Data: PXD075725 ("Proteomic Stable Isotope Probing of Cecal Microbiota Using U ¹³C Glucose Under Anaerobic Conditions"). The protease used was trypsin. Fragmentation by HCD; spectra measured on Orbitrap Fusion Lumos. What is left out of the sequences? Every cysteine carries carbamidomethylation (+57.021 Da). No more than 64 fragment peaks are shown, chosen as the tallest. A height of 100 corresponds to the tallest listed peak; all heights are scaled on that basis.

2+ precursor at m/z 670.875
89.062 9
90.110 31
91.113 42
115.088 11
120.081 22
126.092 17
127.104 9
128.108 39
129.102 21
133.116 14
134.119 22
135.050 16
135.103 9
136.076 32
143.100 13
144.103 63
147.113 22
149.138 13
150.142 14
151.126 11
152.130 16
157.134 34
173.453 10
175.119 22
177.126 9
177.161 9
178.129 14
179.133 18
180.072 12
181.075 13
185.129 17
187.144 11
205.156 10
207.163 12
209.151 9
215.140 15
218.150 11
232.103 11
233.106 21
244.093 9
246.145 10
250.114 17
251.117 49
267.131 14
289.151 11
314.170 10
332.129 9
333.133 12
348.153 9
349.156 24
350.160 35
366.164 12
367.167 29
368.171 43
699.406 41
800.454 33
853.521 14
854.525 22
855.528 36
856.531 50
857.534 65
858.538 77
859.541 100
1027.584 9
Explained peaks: y1 +K (147.113), y6 (699.406), y7 +T (800.454), y9 +NI (1027.584), b2 +AL (185.129), b3 +E (314.170), y1-H2O (129.102), a2 (157.134)
Proposed peptides:
  ALENITPQVEVK, probability 0.90
PTMs: none; Elemental formula: C59H101N15O20; Theoretical neutral mass: 1339.7347 Da; Explained intensity: 13%; Cleavages seen: 5 of 11; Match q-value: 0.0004; Precursor neutral mass: 1339.735 Da